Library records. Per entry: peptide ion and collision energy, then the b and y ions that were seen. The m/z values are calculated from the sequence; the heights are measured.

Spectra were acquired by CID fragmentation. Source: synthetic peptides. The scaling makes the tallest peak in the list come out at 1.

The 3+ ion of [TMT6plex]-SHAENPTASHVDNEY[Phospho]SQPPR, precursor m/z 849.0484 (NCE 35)
'272.172' '0.020' (y2)
'317.202' '0.040' (b1)
'327.674' '0.010' (b4 2+)
'369.224' '0.530' (y3)
'384.696' '0.170' (b5 2+)
'433.222' '0.060' (b6 2+)
'454.261' '0.100' (b2)
'483.746' '0.050' (b7 2+)
'497.283' '0.100' (y4)
'519.264' '0.120' (b8 2+)
'525.298' '0.100' (b3)
'562.780' '0.080' (b9 2+)
'584.315' '0.130' (y5)
'593.232' '0.020' (y9 2+)
'631.310' '0.590' (b10 2+)
'642.766' '0.010' (y10 2+)
'654.341' '0.250' (b4)
'680.844' '0.400' (b11 2+)
'711.296' '0.400' (y11 2+)
'738.357' '1.000' (b12 2+)
'754.812' '0.250' (y12 2+)
'768.384' '0.580' (b5)
'790.331' '0.120' (y13 2+)
'795.379' '0.300' (b13 2+)
'827.345' '0.320' (y6)
'840.854' '0.140' (y14 2+)
'859.900' '0.120' (b14 2+)
'865.437' '0.010' (b6)
'889.381' '0.190' (y15 2+)
'946.402' '0.090' (y16 2+)
'956.387' '0.110' (y7)
'966.484' '0.110' (b7)
'981.415' '0.120' (b15 2+)
'1010.923' '0.040' (y17 2+)
'1024.931' '0.060' (b16 2+)
'1037.521' '0.400' (b8)
'1046.442' '0.040' (y18 2+)
'1070.430' '0.540' (y8)
'1088.960' '0.940' (b17 2+)
'1114.971' '0.010' (y19 2+)
'1124.553' '0.190' (b9)
'1137.487' '0.030' (b18 2+)
'1185.457' '0.840' (y9)
'1186.013' '0.550' (b19 2+)
'1261.612' '0.030' (b10)
'1284.526' '0.400' (y10)
'1360.681' '0.010' (b11)
'1421.585' '0.070' (y11)
'1475.708' '0.030' (b12)
'1508.617' '0.080' (y12)
'1579.654' '0.030' (y13)

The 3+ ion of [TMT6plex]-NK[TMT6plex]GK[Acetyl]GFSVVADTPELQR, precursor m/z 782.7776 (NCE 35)
'344.213' '0.010' (b1)
'351.239' '0.010' (b2 2+)
'416.262' '0.070' (y3)
'465.238' '0.120' (y8 2+)
'493.313' '0.100' (b5 2+)
'545.304' '0.010' (y4)
'566.848' '0.140' (b6 2+)
'610.364' '0.300' (b7 2+)
'642.357' '0.140' (y5)
'659.898' '0.330' (b8 2+)
'701.471' '0.030' (b2)
'709.867' '0.580' (y13 2+)
'743.405' '0.610' (y6)
'744.951' '0.440' (b10 2+)
'758.492' '0.020' (b3)
'794.920' '0.030' (y14 2+)
'802.464' '1.000' (b11 2+)
'852.988' '0.160' (b12 2+)
'858.432' '0.130' (y7)
'901.514' '0.010' (b13 2+)
'928.598' '0.030' (b4)
'929.469' '0.260' (y8)
'966.036' '0.120' (b14 2+)
'985.620' '0.020' (b5)
'1002.060' '0.030' (y16 2+)
'1022.578' '0.030' (b15 2+)
'1028.537' '0.240' (y9)
'1086.607' '0.080' (b16 2+)
'1127.605' '0.050' (y10)
'1132.688' '0.010' (b6)
'1214.638' '0.060' (y11)
'1219.720' '0.010' (b7)
'1318.788' '0.020' (b8)
'1361.706' '0.010' (y12)
'1418.727' '0.030' (y13)

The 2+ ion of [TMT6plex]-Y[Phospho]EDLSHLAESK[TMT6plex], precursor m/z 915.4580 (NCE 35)
'376.276' '0.280' (y1)
'457.269' '0.160' (y6 2+)
'463.308' '0.380' (y2)
'473.200' '0.090' (b1)
'500.785' '0.030' (y7 2+)
'557.327' '0.160' (y8 2+)
'584.268' '0.030' (b7 2+)
'592.350' '0.260' (y3)
'602.242' '0.130' (b2)
'614.840' '0.050' (y9 2+)
'619.786' '0.070' (b8 2+)
'663.387' '0.490' (y4)
'679.362' '0.010' (y10 2+)
'684.308' '0.030' (b9 2+)
'717.269' '1.000' (b3)
'727.824' '0.080' (b10 2+)
'776.472' '0.350' (y5)
'830.353' '0.300' (b4)
'1000.562' '0.230' (y7)
'1054.444' '0.130' (b6)
'1113.646' '0.820' (y8)
'1167.528' '0.230' (b7)
'1228.673' '0.110' (y9)
'1238.566' '0.170' (b8)
'1357.716' '0.080' (y10)
'1367.608' '0.240' (b9)
'1454.640' '0.060' (b10)

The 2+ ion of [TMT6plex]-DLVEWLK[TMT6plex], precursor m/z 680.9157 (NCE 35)
'345.197' '0.760' (b1)
'376.276' '0.850' (y1)
'458.281' '0.780' (b2)
'489.360' '0.490' (y2)
'557.350' '0.870' (b3)
'675.439' '0.200' (y3)
'686.392' '0.650' (b4)
'804.482' '1.000' (y4)
'872.472' '0.440' (b5)
'903.550' '0.490' (y5)
'985.556' '0.350' (b6)
'1016.634' '0.380' (y6)

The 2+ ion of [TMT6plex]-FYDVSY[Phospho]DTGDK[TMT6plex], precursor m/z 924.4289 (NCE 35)
'376.276' '0.620' (y1)
'377.239' '0.250' (b1)
'491.303' '0.040' (y2)
'540.302' '0.120' (b2)
'548.324' '0.080' (y3)
'649.372' '0.630' (y4)
'654.782' '0.030' (y9 2+)
'655.329' '1.000' (b3)
'754.397' '0.220' (b4)
'764.399' '0.080' (y5)
'841.429' '0.070' (b5)
'1007.428' '0.050' (y6)
'1084.459' '0.040' (b6)
'1094.460' '0.220' (y7)
'1193.529' '0.490' (y8)
'1199.486' '0.460' (b7)
'1300.534' '0.020' (b8)
'1308.556' '0.110' (y9)
'1357.555' '0.020' (b9)
'1471.619' '0.080' (y10)
'1472.582' '0.470' (b10)

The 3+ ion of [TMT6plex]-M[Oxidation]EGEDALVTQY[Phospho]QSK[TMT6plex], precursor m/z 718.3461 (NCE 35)
'376.276' '0.320' (y1)
'377.206' '0.060' (b1)
'417.702' '0.020' (y4 2+)
'463.308' '0.190' (y2)
'481.731' '0.120' (y5 2+)
'506.248' '0.040' (b2)
'532.255' '1.000' (y6 2+)
'563.270' '0.030' (b3)
'581.789' '0.100' (y7 2+)
'591.366' '0.230' (y3)
'638.331' '0.100' (y8 2+)
'673.850' '0.180' (y9 2+)
'692.312' '0.140' (b4)
'731.363' '0.010' (y10 2+)
'795.884' '0.010' (y11 2+)
'807.339' '0.040' (b5)
'824.395' '0.020' (y12 2+)
'834.396' '0.320' (y4)
'878.376' '0.140' (b6)
'888.916' '0.020' (y13 2+)
'962.455' '0.080' (y5)
'991.460' '0.250' (b7)
'1063.502' '0.140' (y6)
'1090.529' '0.580' (b8)
'1162.571' '0.010' (y7)
'1191.576' '0.070' (b9)

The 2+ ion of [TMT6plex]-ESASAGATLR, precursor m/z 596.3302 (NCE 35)
'175.119' '0.130' (y1)
'288.203' '0.050' (y2)
'359.213' '0.410' (b1)
'389.251' '0.030' (y3)
'446.245' '0.200' (b2)
'460.288' '0.030' (y4)
'517.309' '0.360' (y5)
'588.346' '0.150' (y6)
'604.314' '0.180' (b4)
'675.378' '0.580' (y7)
'732.373' '0.370' (b6)
'746.416' '0.270' (y8)
'803.410' '0.580' (b7)
'833.448' '1.000' (y9)
'904.457' '0.600' (b8)
'1017.541' '0.270' (b9)

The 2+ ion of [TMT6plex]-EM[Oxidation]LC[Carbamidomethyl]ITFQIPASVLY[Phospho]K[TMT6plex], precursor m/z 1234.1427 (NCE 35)
'359.213' '0.010' (b1)
'376.276' '0.040' (y1)
'506.248' '0.020' (b2)
'619.305' '0.070' (y2)
'732.389' '0.110' (y3)
'779.363' '0.070' (b4)
'788.423' '0.020' (y11 2+)
'831.458' '0.040' (y4)
'844.965' '0.030' (y12 2+)
'892.447' '0.080' (b5)
'918.490' '0.120' (y5)
'981.522' '0.020' (y14 2+)
'989.527' '0.080' (y6)
'993.495' '0.100' (b6)
'1055.040' '0.020' (y15 2+)
'1086.580' '1.000' (y7)
'1140.563' '0.100' (b7)
'1199.664' '0.200' (y8)
'1268.622' '0.220' (b8)
'1327.722' '0.010' (y9)
'1381.706' '0.550' (b9)
'1474.791' '0.080' (y10)
'1478.758' '0.020' (b10)
'1549.796' '0.040' (b11)
'1575.839' '0.120' (y11)
'1636.828' '0.030' (b12)
'1688.923' '0.030' (y12)
'1735.896' '0.020' (b13)
'1848.980' '0.030' (b14)
'1962.037' '0.020' (y14)

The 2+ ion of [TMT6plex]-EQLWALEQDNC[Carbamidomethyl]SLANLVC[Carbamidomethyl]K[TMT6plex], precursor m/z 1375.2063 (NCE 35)
'487.271' '0.440' (b2)
'536.306' '0.500' (y2)
'600.355' '0.640' (b3)
'635.375' '0.310' (y3)
'748.459' '0.230' (y4)
'786.435' '0.810' (b4)
'857.472' '0.970' (b5)
'862.502' '0.420' (y5)
'933.539' '0.500' (y6)
'970.556' '0.800' (b6)
'1046.623' '0.200' (y7)
'1099.599' '0.790' (b7)
'1132.074' '0.020' (y17 2+)
'1133.655' '0.320' (y8)
'1227.657' '0.380' (b8)
'1293.686' '0.250' (y9)
'1342.684' '1.000' (b9)
'1407.729' '0.960' (y10)
'1456.727' '0.170' (b10)
'1522.755' '0.380' (y11)
'1616.758' '0.130' (b11)
'1650.814' '0.400' (y12)
'1703.790' '0.100' (b12)
'1779.857' '0.480' (y13)
'1816.874' '0.150' (b13)
'1887.911' '0.200' (b14)
'1892.941' '0.380' (y14)
'1963.978' '0.410' (y15)

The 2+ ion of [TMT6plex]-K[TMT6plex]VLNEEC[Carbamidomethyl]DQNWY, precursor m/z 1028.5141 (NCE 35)
'586.358' '0.060' (b6 2+)
'587.428' '0.100' (b1)
'666.373' '0.040' (b7 2+)
'686.497' '0.070' (b2)
'723.887' '0.570' (b8 2+)
'787.916' '0.250' (b9 2+)
'799.581' '0.100' (b3)
'844.938' '1.000' (b10 2+)
'885.320' '0.010' (y6)
'913.624' '0.080' (b4)
'937.977' '0.610' (b11 2+)
'1042.666' '0.090' (b5)
'1143.405' '0.020' (y8)
'1171.709' '0.120' (b6)
'1331.739' '0.040' (b7)
'1446.766' '0.150' (b8)
'1574.825' '0.060' (b9)
'1688.868' '0.030' (b10)

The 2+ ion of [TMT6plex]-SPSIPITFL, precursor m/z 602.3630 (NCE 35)
'279.170' '0.143' (y2)
'317.202' '0.029' (b1)
'380.218' '0.229' (y3)
'501.287' '0.114' (b3)
'590.355' '1.000' (y5)
'614.371' '1.000' (b4)
'824.508' '0.400' (b6)
'887.524' '0.029' (y8)
'925.556' '0.229' (b7)
'1072.624' '0.029' (b8)